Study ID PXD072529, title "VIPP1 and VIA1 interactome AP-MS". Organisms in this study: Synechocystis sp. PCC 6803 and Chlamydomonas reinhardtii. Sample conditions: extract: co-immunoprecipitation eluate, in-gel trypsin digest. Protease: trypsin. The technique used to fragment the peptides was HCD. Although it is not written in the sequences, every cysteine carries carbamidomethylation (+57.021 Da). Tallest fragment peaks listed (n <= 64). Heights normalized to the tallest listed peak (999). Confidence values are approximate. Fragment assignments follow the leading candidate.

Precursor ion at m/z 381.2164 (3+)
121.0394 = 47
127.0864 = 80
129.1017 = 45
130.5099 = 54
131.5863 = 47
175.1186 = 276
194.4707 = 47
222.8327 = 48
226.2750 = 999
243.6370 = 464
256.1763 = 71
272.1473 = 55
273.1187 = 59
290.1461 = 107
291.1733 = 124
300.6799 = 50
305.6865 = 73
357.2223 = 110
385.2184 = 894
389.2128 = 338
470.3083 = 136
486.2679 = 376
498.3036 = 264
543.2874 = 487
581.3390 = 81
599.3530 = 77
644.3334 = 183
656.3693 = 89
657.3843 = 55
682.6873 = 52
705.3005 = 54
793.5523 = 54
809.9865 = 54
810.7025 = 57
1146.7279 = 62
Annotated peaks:
175.12 → y1 +R
290.15 → y2 +D
389.21 → y3 +V
486.27 → y4 +P
243.64 → y4++
543.29 → y5 +G
272.15 → y5++
644.33 → y6 +T
256.18 → b2 +RV
385.22 → b3 +E
498.30 → b4 +I
599.35 → b5 +T
656.37 → b6 +G
273.12 → y2-NH3
581.34 → b5-H2O
291.17 → b5-H2O++
357.22 → a3
470.31 → a4
Putative peptide: RVEITGPVDR - high, 99%
PTMs: none; Chemical formula: C48H84N16O16; Error: +2.0 ppm; Share of listed intensity explained: 69%; Cleavages seen: 8 of 9; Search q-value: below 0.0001; Species: Chlamydomonas reinhardtii; Order not shown by the fragments: R1-V2